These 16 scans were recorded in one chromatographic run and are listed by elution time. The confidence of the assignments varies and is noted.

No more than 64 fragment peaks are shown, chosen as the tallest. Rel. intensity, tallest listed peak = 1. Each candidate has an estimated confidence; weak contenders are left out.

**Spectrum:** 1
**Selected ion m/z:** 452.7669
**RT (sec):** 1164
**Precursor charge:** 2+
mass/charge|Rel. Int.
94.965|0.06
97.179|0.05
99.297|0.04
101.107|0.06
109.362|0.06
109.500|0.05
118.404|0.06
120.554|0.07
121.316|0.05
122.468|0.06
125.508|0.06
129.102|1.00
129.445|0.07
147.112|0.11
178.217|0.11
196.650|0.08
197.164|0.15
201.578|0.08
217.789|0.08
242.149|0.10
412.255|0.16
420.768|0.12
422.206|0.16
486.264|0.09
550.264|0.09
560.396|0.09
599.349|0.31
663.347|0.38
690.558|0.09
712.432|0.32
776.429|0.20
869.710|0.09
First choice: KLLQM(+15.99)QK (confidence 0.99)
Modified residues: oxidation on M5
Precursor error: -2.1 ppm
Explained intensity: 63%
Cleavages seen: 5 of 6
Identified fragments: 101.107 = a1; 129.102 = y1-H2O; 147.112 = y1; 420.768 = parent-CH4SO++; 422.206 = y3; 486.264 = y4-CH4SO; 550.264 = y4; 599.349 = y5-CH4SO; 663.347 = y5; 712.432 = y6-CH4SO; 776.429 = y6

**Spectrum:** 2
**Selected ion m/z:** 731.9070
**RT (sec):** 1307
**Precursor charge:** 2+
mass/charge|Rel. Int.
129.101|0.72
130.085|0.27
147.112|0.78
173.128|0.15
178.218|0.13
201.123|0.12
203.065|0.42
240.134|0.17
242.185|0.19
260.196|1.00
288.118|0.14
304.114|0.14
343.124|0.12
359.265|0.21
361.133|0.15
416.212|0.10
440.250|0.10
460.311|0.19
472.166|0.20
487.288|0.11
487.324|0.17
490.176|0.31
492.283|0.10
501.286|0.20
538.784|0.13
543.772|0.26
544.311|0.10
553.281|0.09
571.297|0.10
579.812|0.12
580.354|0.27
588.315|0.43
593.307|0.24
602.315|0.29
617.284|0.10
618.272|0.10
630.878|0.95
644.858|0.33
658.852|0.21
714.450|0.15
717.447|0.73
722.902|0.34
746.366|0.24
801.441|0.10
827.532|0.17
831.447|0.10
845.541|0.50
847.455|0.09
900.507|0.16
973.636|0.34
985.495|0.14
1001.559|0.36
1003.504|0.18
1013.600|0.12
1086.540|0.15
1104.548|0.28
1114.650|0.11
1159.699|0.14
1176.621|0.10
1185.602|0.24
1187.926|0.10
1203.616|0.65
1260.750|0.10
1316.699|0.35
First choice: SDTGEKKGSITVIK (confidence 0.99)
Modified residues: none
Precursor error: -3.0 ppm
Explained intensity: 77%
Cleavages seen: 10 of 13
Identified fragments: 129.101 = y1-H2O; 130.085 = y1-NH3; 147.112 = y1; 173.128 = internal-SI-CO; 201.123 = internal-SI; 203.065 = b2; 242.185 = y2-H2O; 260.196 = y2; 288.118 = internal-TGE; 304.114 = b3; 343.124 = b4-H2O; 359.265 = y3; 361.133 = b4; 416.212 = internal-TGEK; 460.311 = y4; 472.166 = b5-H2O; 487.324 = y9++; 490.176 = b5; 543.772 = b11-H2O++; 580.354 = y11++; 593.307 = b12-H2O++; 602.315 = b12++; 618.272 = b6; 630.878 = y12++; 658.852 = b13++; 717.447 = y7; 722.902 = parent-H2O++; 746.366 = b7; 827.532 = y8-H2O; 845.541 = y8; 973.636 = y9; 985.495 = b10-H2O; 1003.504 = b10; 1086.540 = b11-H2O; 1104.548 = b11; 1159.699 = y11; 1185.602 = b12-H2O; 1203.616 = b12; 1260.750 = y12; 1316.699 = b13

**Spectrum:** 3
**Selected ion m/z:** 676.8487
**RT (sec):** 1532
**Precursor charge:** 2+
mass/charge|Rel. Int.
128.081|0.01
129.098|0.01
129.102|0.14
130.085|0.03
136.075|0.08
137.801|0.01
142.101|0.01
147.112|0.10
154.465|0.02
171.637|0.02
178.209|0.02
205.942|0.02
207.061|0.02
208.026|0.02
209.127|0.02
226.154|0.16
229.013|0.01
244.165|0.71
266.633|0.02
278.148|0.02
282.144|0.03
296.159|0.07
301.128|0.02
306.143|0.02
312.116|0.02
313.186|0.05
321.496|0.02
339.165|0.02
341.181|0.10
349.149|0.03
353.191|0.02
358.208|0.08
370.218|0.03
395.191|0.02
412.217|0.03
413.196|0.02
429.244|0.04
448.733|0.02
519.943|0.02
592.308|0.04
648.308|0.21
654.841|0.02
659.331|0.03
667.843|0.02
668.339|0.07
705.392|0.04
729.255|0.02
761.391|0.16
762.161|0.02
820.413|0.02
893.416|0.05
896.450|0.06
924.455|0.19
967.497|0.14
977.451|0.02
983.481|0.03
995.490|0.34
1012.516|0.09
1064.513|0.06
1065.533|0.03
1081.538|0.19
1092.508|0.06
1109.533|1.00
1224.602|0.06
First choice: VNRYDIYANPK (confidence 0.99)
Modified residues: none
Precursor error: -4.1 ppm
Explained intensity: 80%
Cleavages seen: 8 of 10
Identified fragments: 129.102 = y1-H2O; 130.085 = y1-NH3; 136.075 = immonium Y; 147.112 = y1; 226.154 = y2-H2O; 244.165 = y2; 341.181 = y3-NH3; 349.149 = internal-YAN; 353.191 = b3-NH3; 358.208 = y3; 370.218 = b3; 412.217 = y4-NH3; 429.244 = y4; 592.308 = y5; 648.308 = b5; 667.843 = parent-H2O++; 668.339 = parent-NH3++; 705.392 = y6; 761.391 = b6; 820.413 = y7; 924.455 = b7; 967.497 = a8; 983.481 = y8; 995.490 = b8; 1081.538 = a9; 1092.508 = b9-NH3; 1109.533 = b9

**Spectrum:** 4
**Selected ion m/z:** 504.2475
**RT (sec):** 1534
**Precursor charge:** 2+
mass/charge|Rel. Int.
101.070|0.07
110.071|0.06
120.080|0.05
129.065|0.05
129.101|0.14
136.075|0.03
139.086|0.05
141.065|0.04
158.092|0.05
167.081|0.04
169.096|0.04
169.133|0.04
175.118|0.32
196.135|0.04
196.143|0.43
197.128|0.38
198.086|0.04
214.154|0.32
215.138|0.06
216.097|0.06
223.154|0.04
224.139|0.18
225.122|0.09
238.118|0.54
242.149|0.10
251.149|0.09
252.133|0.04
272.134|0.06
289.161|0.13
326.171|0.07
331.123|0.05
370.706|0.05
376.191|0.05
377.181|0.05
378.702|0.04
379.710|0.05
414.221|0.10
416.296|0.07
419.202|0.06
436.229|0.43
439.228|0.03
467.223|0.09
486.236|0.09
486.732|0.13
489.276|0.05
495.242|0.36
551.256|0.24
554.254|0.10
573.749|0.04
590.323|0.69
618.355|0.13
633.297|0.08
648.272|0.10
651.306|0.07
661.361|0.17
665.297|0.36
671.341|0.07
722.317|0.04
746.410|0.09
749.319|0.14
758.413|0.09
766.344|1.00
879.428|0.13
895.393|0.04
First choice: QLTNDFNR (confidence 0.99)
Modified residues: none
Precursor error: -2.7 ppm
Explained intensity: 56%
Cleavages seen: 7 of 7
Identified fragments: 101.070 = a1; 120.080 = immonium F; 158.092 = y1-NH3; 175.118 = y1; 197.128 = internal-LT-H2O; 198.086 = internal-TN-H2O; 214.154 = a2; 215.138 = internal-LT; 216.097 = internal-TN; 224.139 = b2-H2O; 225.122 = b2-NH3; 242.149 = b2; 272.134 = y2-NH3; 289.161 = y2; 326.171 = b3-NH3; 331.123 = internal-TND; 419.202 = y3-NH3; 436.229 = y3; 439.228 = b4-H2O; 495.242 = parent-H2O++; 551.256 = y4; 554.254 = b5-H2O; 648.272 = y5-NH3; 665.297 = y5; 749.319 = y6-NH3; 766.344 = y6; 879.428 = y7

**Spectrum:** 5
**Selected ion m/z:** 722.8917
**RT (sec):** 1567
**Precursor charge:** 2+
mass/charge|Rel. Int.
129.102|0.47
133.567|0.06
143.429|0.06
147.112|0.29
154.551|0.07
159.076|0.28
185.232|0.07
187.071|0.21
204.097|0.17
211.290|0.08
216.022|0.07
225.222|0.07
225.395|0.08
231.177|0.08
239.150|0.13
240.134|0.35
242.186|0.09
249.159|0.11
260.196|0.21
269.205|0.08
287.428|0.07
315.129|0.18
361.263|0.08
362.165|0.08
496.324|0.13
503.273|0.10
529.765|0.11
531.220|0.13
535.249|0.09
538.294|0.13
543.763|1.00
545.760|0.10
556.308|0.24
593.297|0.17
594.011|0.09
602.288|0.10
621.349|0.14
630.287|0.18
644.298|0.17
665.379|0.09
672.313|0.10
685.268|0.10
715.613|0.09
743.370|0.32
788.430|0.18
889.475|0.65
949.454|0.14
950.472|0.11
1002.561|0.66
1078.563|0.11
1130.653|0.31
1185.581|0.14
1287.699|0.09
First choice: DAQKLTYEHVIK (confidence 0.99)
Modified residues: none
Precursor error: -2.3 ppm
Explained intensity: 63%
Cleavages seen: 10 of 11
Identified fragments: 129.102 = y1-H2O; 147.112 = y1; 159.076 = a2; 187.071 = b2; 242.186 = y2-H2O; 260.196 = y2; 315.129 = b3; 496.324 = y4; 531.220 = internal-TYEH; 535.249 = b9-NH3++; 538.294 = b5-H2O; 543.763 = b9++; 556.308 = b5; 593.297 = b10++; 621.349 = y10-NH3++; 665.379 = y11++; 788.430 = y6; 889.475 = y7; 949.454 = b8; 1002.561 = y8; 1130.653 = y9; 1185.581 = b10

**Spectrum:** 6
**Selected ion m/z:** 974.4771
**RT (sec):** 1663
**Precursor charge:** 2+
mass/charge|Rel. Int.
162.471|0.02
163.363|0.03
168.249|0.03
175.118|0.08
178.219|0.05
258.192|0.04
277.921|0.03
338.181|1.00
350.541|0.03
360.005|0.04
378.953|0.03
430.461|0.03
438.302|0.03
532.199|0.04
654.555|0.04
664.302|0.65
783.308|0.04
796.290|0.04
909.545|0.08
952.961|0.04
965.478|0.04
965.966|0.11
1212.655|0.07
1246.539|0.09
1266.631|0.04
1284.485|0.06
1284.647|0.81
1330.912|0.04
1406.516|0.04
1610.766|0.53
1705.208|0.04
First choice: VTVTNAVAQERDPNDYR (confidence 0.60)
Identified fragments: 175.118 = y1; 338.181 = y2; 664.302 = y5; 965.478 = parent-H2O++; 965.966 = parent-NH3++; 1246.539 = y10-NH3; 1266.631 = b12-H2O; 1284.647 = b12; 1610.766 = b15

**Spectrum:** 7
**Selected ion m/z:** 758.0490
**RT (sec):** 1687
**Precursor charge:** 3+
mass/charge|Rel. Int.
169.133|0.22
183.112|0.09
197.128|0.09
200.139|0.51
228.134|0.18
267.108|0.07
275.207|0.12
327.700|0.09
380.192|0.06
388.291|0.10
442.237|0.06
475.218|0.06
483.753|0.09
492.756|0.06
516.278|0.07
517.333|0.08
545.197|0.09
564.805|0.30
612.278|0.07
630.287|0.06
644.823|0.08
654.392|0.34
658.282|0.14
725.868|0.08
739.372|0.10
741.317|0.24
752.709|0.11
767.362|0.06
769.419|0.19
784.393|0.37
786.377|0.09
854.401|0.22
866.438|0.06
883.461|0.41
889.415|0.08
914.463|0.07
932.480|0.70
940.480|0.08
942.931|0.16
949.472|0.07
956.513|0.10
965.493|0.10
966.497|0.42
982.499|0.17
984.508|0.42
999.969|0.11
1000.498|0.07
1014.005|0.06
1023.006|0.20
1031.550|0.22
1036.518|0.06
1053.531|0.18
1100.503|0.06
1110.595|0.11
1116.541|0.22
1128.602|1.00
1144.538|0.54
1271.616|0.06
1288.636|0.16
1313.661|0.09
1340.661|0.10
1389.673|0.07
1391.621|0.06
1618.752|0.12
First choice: NLDGRVEVTC(+57.02)PVYDHEIKK (confidence 0.99)
Modified residues: carbamidomethylation on C10
Precursor error: -2.9 ppm
Explained intensity: 82%
Cleavages seen: 13 of 18
Identified fragments: 169.133 = internal-PV-CO; 197.128 = internal-PV; 200.139 = a2; 228.134 = b2; 267.108 = internal-HE; 275.207 = y2; 327.700 = y5++; 380.192 = internal-HEI; 388.291 = y3; 442.237 = b8++; 475.218 = internal-PVYD; 483.753 = b9-H2O++; 492.756 = b9++; 516.278 = y8++; 517.333 = y4; 545.197 = internal-YDHE; 564.805 = y9++; 612.278 = internal-PVYDH; 644.823 = y10++; 654.392 = y5; 741.317 = internal-PVYDHE; 767.362 = b7-NH3; 769.419 = y6; 784.393 = b7; 866.438 = b8-NH3; 883.461 = b8; 914.463 = y7-H2O; 932.480 = y7; 942.931 = b16++; 956.513 = a9; 965.493 = y16++; 966.497 = b9-H2O; 984.508 = b9; 1014.005 = y17-H2O++; 1023.006 = y17++; 1031.550 = y8; 1110.595 = y9-H2O; 1116.541 = a10; 1128.602 = y9; 1144.538 = b10; 1271.616 = y10-NH3; 1288.636 = y10; 1340.661 = b12; 1389.673 = y11; 1618.752 = b14

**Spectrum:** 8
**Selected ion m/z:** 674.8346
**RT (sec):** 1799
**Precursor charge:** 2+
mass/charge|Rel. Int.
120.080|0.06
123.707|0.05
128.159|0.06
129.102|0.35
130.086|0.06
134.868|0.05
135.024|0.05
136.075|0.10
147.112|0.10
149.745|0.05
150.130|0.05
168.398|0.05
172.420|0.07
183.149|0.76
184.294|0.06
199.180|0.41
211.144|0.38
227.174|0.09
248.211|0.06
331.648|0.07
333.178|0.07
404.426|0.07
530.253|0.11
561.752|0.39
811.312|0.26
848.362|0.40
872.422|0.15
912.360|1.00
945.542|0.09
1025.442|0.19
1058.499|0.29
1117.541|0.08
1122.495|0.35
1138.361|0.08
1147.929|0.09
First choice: IIPITSEM(+15.99)DGEK (confidence 0.99)
Modified residues: oxidation on M8
Precursor error: -3.4 ppm
Explained intensity: 78%
Cleavages seen: 6 of 11
Identified fragments: 129.102 = y1-H2O; 130.086 = y1-NH3; 147.112 = y1; 183.149 = internal-IP-CO; 199.180 = a2; 211.144 = internal-IP; 227.174 = b2; 333.178 = y3; 561.752 = y10++; 811.312 = y7; 848.362 = y8-CH4SO; 912.360 = y8; 1025.442 = y9; 1058.499 = y10-CH4SO; 1122.495 = y10

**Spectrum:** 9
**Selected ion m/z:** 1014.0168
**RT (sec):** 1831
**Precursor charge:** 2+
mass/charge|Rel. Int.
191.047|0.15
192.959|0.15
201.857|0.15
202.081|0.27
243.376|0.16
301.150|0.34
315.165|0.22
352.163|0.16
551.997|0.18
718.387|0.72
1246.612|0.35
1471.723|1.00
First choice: VSNIAAPQTGGQGQPAGGAFAK (confidence 0.60)
Identified fragments: 202.081 = internal-SN; 301.150 = b3; 315.165 = internal-SNI; 718.387 = y8; 1246.612 = y14; 1471.723 = y16

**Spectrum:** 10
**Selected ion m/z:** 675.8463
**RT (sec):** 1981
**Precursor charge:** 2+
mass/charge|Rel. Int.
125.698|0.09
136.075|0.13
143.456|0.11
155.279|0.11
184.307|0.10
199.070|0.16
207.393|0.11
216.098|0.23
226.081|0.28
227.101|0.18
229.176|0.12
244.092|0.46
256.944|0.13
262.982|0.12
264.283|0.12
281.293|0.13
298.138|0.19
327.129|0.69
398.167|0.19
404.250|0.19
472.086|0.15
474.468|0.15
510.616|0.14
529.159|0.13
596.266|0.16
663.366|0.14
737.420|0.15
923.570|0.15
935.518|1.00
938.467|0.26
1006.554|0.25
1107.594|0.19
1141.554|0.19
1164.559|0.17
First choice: NETAPTGYIGSIK (confidence 0.90)
Modified residues: none
Precursor error: -3.4 ppm
Explained intensity: 57%
Cleavages seen: 5 of 12
Identified fragments: 136.075 = immonium Y; 216.098 = a2; 226.081 = b2-H2O; 244.092 = b2; 327.129 = b3-H2O; 398.167 = b4-H2O; 404.250 = y4; 596.266 = b6-H2O; 663.366 = y6-NH3; 737.420 = y7; 935.518 = y9; 1006.554 = y10; 1107.594 = y11

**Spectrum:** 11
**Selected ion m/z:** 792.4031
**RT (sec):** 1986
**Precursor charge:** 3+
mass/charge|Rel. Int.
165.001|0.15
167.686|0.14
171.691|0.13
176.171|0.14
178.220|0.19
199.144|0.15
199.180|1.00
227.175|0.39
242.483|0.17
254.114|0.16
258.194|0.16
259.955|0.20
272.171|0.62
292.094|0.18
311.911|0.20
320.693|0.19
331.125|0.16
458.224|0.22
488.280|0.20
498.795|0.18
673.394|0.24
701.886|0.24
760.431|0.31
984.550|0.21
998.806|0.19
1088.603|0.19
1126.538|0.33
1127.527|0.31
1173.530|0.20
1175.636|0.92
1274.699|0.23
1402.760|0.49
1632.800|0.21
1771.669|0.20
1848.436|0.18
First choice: ILDDNTATEGAVSSQLSGKGGINK (confidence 0.90)
Modified residues: none
Precursor error: -4.3 ppm
Explained intensity: 49%
Cleavages seen: 8 of 23
Identified fragments: 199.180 = a2; 227.175 = b2; 331.125 = internal-DNT; 488.280 = y5; 673.394 = y7; 701.886 = y15++; 760.431 = y8; 984.550 = y10-NH3; 1088.603 = y11; 1175.636 = y12; 1274.699 = y13; 1402.760 = y15

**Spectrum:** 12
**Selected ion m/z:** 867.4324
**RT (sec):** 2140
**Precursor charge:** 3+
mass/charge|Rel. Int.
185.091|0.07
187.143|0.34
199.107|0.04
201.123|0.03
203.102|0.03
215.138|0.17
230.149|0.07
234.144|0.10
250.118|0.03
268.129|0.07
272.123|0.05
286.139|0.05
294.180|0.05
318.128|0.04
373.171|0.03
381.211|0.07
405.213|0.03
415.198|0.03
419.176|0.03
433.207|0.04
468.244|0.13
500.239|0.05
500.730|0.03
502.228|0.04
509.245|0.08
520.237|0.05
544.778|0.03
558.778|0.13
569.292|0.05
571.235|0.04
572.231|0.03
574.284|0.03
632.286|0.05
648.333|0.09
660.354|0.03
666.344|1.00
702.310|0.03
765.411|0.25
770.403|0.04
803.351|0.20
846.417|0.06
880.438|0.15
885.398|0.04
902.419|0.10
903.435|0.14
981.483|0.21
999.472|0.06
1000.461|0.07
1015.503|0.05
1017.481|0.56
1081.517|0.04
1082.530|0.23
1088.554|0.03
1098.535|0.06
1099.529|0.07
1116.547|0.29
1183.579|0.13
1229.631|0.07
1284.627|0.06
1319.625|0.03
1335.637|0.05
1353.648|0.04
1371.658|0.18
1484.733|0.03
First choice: M(+15.99)ANAGLVPSDVTQAIAEQSLESAPGK (confidence 0.60)
Identified fragments: 286.139 = y6-NH3++; 558.778 = y11++; 770.403 = y8-H2O; 1098.535 = y11-H2O; 1099.529 = y11-NH3; 1116.547 = y11; 1229.631 = y12; 1353.648 = b14-H2O; 1371.658 = b14; 1484.733 = b15

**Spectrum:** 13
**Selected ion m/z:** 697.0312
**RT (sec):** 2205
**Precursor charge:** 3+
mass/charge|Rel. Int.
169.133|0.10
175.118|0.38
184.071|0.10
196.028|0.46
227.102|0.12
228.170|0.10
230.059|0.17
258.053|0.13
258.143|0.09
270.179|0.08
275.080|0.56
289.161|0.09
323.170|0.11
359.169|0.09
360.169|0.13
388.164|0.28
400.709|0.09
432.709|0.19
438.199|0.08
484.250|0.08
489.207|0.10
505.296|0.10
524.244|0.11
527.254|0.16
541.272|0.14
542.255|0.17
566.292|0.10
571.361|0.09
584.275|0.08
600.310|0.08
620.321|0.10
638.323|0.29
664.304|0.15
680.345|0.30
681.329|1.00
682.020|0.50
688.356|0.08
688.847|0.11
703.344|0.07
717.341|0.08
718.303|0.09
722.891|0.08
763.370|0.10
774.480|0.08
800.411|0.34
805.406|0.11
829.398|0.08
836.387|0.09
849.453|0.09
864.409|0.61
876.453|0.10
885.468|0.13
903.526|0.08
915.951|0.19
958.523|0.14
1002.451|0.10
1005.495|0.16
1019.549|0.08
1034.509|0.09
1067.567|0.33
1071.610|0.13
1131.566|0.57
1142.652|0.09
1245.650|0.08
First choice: C(+57.02)NIMVVKLPGIPM(+15.99)DETKK (confidence 0.90)
Modified residues: carbamidomethylation on C1 and oxidation on M13
Precursor error: -3.0 ppm
Explained intensity: 35%
Cleavages seen: 8 of 17
Identified fragments: 258.053 = b2-NH3; 275.080 = b2; 360.169 = a3; 388.164 = b3; 400.709 = y7-CH4SO++; 432.709 = y7++; 505.296 = y4; 566.292 = y10++; 620.321 = y5; 717.341 = b6; 718.303 = internal-PM(+15.99)DETK; 800.411 = y7-CH4SO; 864.409 = y7; 958.523 = b8; 1034.509 = y9; 1067.567 = y10-CH4SO; 1131.566 = y10

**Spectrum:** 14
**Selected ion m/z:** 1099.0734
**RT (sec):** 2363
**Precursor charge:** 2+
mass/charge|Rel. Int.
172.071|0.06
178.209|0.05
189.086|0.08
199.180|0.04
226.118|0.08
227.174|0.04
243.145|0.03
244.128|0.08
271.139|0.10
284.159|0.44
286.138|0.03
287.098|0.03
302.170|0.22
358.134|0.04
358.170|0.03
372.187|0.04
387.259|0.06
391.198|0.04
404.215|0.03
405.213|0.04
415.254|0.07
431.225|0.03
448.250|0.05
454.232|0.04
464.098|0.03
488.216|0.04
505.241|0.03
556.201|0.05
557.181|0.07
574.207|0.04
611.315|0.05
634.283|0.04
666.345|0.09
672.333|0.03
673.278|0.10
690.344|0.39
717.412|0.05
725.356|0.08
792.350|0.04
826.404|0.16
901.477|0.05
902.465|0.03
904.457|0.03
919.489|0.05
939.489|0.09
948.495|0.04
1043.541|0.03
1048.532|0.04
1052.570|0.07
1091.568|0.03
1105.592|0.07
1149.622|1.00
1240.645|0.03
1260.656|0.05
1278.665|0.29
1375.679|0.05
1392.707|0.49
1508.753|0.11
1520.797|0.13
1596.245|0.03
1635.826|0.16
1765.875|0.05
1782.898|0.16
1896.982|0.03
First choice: TSIIFDKNEPIITNYATTR (confidence 0.99)
Modified residues: none
Precursor error: -4.7 ppm
Explained intensity: 71%
Cleavages seen: 14 of 18
Identified fragments: 189.086 = b2; 199.180 = internal-II-CO; 227.174 = internal-II; 243.145 = internal-KN; 244.128 = internal-DK; 284.159 = b3-H2O; 302.170 = b3; 358.170 = internal-DKN; 372.187 = internal-KNE; 387.259 = a4; 391.198 = internal-FDK; 415.254 = b4; 431.225 = y4-NH3; 448.250 = y4; 454.232 = internal-NEPI; 505.241 = internal-FDKN; 611.315 = y5; 725.356 = y6; 826.404 = y7; 901.477 = b8-H2O; 902.465 = b8-NH3; 919.489 = b8; 939.489 = y8; 948.495 = y16++; 1048.532 = b9; 1052.570 = y9; 1149.622 = y10; 1240.645 = b11-H2O; 1260.656 = y11-H2O; 1278.665 = y11; 1375.679 = y12-NH3; 1392.707 = y12; 1520.797 = y13; 1635.826 = y14; 1765.875 = y15-NH3; 1782.898 = y15

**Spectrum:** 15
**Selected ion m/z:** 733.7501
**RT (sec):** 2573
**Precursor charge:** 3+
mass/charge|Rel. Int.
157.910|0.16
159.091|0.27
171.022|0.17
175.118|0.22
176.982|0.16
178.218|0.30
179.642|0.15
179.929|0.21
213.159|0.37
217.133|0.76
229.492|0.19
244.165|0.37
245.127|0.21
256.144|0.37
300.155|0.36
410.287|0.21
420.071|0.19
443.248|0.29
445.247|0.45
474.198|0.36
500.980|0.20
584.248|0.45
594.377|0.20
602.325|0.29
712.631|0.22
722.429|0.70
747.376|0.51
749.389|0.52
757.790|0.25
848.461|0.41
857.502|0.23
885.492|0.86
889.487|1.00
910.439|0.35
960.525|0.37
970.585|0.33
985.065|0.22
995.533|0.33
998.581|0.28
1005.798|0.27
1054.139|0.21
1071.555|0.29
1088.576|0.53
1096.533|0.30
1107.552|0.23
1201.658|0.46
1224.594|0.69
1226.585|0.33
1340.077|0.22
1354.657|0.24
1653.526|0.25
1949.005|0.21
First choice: RGGLPIQYIIQAPNFDKLR (confidence 0.90)
Modified residues: none
Precursor error: -1.8 ppm
Explained intensity: 37%
Cleavages seen: 8 of 18
Identified fragments: 175.118 = y1; 443.248 = b8++; 445.247 = y7++; 474.198 = internal-PNFD; 594.377 = b6; 722.429 = b7; 857.502 = a8; 885.492 = b8; 889.487 = y7; 960.525 = y8; 970.585 = a9; 998.581 = b9; 1071.555 = y9-NH3; 1088.576 = y9; 1201.658 = y10

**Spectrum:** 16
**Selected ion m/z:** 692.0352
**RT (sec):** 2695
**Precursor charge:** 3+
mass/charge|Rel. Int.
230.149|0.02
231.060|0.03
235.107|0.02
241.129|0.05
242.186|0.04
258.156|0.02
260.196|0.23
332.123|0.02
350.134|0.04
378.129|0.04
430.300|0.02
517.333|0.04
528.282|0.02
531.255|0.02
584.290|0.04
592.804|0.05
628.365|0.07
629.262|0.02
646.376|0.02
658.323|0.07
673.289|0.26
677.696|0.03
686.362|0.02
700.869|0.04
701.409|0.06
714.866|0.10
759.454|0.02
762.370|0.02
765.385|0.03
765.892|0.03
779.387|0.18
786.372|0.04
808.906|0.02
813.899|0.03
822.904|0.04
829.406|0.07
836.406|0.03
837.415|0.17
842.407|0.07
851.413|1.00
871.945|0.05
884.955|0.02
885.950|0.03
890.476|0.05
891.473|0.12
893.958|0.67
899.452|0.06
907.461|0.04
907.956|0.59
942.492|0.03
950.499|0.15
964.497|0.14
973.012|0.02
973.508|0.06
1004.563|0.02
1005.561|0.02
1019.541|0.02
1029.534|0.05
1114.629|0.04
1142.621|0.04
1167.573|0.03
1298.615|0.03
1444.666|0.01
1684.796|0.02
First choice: TREGNDLLREMLESGIIK (confidence 0.99)
Modified residues: none
Precursor error: -2.4 ppm
Explained intensity: 62%
Cleavages seen: 13 of 17
Identified fragments: 241.129 = b2-NH3; 242.186 = y2-H2O; 258.156 = b2; 260.196 = y2; 430.300 = y4; 517.333 = y5; 528.282 = b9++; 584.290 = b10-NH3++; 592.804 = b10++; 628.365 = y6-H2O; 646.376 = y6; 658.323 = b11++; 673.289 = b6; 686.362 = parent-NH3+++; 701.409 = y12++; 714.866 = b12++; 759.454 = y7; 779.387 = b13++; 786.372 = b7; 813.899 = b14-H2O++; 822.904 = b14++; 842.407 = b15-H2O++; 851.413 = b15++; 899.452 = b8; 907.956 = b16++; 964.497 = b17++; 1019.541 = y9; 1167.573 = b10-NH3; 1298.615 = b11-NH3; 1684.796 = b15-NH3

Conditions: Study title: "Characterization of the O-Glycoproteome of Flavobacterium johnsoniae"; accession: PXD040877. The sample is from Flavobacterium johnsoniae UW101. Conditions of this sample: strain: UW101; extract: SDS-PAGE gel bands, trypsin digest. The proteins were cleaved with trypsin. The spectra were recorded on Orbitrap Fusion Lumos.